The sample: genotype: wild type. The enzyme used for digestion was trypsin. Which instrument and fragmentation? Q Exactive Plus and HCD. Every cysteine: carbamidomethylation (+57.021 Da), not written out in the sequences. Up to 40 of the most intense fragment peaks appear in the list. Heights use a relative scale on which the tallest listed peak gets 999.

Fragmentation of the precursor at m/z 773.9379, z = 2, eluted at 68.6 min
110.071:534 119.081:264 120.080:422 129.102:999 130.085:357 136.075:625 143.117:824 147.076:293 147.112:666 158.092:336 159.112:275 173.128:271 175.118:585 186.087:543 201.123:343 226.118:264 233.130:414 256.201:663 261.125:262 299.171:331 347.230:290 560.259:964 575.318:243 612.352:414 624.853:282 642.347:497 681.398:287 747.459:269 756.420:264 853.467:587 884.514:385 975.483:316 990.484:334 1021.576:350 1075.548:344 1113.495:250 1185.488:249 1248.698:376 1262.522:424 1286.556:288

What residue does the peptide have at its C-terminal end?
K, that is, lysine.

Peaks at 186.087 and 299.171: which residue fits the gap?
A residue mass of 113.084, that of leucine or isoleucine (L/I), matches the observed gap of 113.084.

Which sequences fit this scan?
NALGAVHHTISVTVK
ID confidence: firm
Close rivals: none found

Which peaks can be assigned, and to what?
147.112 is y1 +K, 347.230 is y3 +TV, 747.459 is y7, 884.514 is y8 +H, 1021.576 is y9 +H, 1248.698 is y12 +GAV, 624.853 is y12^2, 681.398 is y13^2 +L, 186.087 is b2 +NA, 299.171 is b3 +L, 129.102 is y1-H2O, 130.085 is y1-NH3, 642.347 is b13-H2O^2, 158.092 is a2, 110.071 is Imm-H

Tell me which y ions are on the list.
y1, y3, y7, y8, y9, y12 and y13.

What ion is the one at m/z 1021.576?
The signal at m/z 1021.576 corresponds to y9, namely the last 9 residues (HHTISVTVK), charge 1+.

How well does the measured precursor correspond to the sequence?
From the calculated m/z, 773.9386, an error of -1.0 ppm follows.

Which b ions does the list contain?
b2 and b3.